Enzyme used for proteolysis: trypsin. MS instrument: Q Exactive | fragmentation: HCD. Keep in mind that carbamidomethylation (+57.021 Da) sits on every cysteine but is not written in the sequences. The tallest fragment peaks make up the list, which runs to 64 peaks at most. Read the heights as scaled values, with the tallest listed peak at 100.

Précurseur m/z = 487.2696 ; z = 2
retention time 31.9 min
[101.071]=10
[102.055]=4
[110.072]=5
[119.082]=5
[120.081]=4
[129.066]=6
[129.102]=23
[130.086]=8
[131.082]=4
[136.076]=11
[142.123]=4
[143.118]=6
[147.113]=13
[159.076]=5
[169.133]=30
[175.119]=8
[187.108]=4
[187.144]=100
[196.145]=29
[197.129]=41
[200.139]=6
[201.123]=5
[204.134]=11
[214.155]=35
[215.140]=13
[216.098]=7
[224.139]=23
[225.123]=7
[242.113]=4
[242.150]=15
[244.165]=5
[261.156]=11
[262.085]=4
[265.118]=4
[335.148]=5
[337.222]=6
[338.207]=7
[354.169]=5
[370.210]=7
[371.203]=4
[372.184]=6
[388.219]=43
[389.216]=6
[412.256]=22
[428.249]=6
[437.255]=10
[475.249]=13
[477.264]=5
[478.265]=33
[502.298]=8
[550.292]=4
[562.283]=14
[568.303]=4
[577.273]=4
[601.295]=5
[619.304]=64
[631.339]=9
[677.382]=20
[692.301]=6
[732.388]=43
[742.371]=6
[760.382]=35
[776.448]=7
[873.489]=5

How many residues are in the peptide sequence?
Length: 10 residues.

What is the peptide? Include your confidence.
QLLGSSPSGK (very high, 99%)

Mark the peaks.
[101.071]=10 [a1]
[102.055]=4 [?]
[110.072]=5 [?]
[119.082]=5 [?]
[120.081]=4 [?]
[129.066]=6 [?]
[129.102]=23 [y1-H2O]
[130.086]=8 [y1-NH3]
[131.082]=4 [?]
[136.076]=11 [?]
[142.123]=4 [?]
[143.118]=6 [?]
[147.113]=13 [y1]
[159.076]=5 [?]
[169.133]=30 [?]
[175.119]=8 [?]
[187.108]=4 [y2-NH3]
[187.144]=100 [?]
[196.145]=29 [?]
[197.129]=41 [?]
[200.139]=6 [?]
[201.123]=5 [?]
[204.134]=11 [y2]
[214.155]=35 [a2]
[215.140]=13 [?]
[216.098]=7 [?]
[224.139]=23 [b2-H2O]
[225.123]=7 [b2-NH3]
[242.113]=4 [PSG internal]
[242.150]=15 [b2]
[244.165]=5 [?]
[261.156]=11 [?]
[262.085]=4 [?]
[265.118]=4 [?]
[335.148]=5 [?]
[337.222]=6 [b3-H2O]
[338.207]=7 [b3-NH3]
[354.169]=5 [?]
[370.210]=7 [y4-H2O]
[371.203]=4 [?]
[372.184]=6 [?]
[388.219]=43 [y4]
[389.216]=6 [?]
[412.256]=22 [b4]
[428.249]=6 [?]
[437.255]=10 [?]
[475.249]=13 [y5]
[477.264]=5 [?]
[478.265]=33 [precursor-H2O++]
[502.298]=8 [?]
[550.292]=4 [?]
[562.283]=14 [y6]
[568.303]=4 [b6-H2O]
[577.273]=4 [?]
[601.295]=5 [y7-H2O]
[619.304]=64 [y7]
[631.339]=9 [?]
[677.382]=20 [?]
[692.301]=6 [?]
[732.388]=43 [y8]
[742.371]=6 [?]
[760.382]=35 [?]
[776.448]=7 [?]
[873.489]=5 [?]

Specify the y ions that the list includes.
y1, y2, y4, y5, y6, y7 and y8.

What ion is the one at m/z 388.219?
m/z: 388.219 | Ion: y4 | Description: the last 4 residues (PSGK), charge 1+

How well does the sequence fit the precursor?
That is an error of +0.7 ppm, since the calculated m/z is 487.2693.

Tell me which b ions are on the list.
b2 and b4.